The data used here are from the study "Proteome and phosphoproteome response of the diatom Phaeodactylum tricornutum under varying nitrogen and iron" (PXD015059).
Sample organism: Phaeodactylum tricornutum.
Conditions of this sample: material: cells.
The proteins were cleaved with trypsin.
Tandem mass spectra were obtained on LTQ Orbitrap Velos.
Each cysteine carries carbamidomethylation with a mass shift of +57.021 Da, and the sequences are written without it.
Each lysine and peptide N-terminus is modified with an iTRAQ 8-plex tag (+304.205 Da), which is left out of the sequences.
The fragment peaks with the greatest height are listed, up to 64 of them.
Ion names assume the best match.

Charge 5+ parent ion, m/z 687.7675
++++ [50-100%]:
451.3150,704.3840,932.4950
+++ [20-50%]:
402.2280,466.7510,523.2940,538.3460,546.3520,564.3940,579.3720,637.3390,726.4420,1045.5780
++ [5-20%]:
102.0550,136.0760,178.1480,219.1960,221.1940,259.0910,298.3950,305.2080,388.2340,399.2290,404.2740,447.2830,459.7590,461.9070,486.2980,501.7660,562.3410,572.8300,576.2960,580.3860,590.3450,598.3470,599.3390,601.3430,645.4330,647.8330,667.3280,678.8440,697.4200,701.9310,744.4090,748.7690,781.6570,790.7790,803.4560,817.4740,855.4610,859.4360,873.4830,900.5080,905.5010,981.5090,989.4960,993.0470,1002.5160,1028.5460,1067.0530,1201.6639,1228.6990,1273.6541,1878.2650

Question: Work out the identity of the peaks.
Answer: 451.3150: y1 +K, 579.3720: y2 +Q, 726.4420: y3 +F, 873.4830: y4 +M(+15.99), 1002.5160: y5 +E, 501.7660: y5++, 1273.6541: y8 +TGI, 637.3390: y8++, 744.4090: y10++ +TI, 404.2740: b1 +V, 590.3450: b3 +GE, 704.3840: b4 +N, 803.4560: b5 +V, 932.4950: b6 +E, 1045.5780: b7 +I, 1201.6639: b9 +VG, 855.4610: y4-H2O, 1028.5460: b7-NH3, 562.3410: a3, 102.0550: immonium E

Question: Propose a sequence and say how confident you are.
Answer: VGENVEIVGVTDTQTTTITGIEM(+15.99)FQK [near certain, 99%]

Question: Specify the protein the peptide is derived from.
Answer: Elongation factor Tu, chloroplastic (tufA, A0T0K6), residues 249 to 274.

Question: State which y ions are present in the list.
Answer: y1, y2, y3, y4, y5, y8 and y10.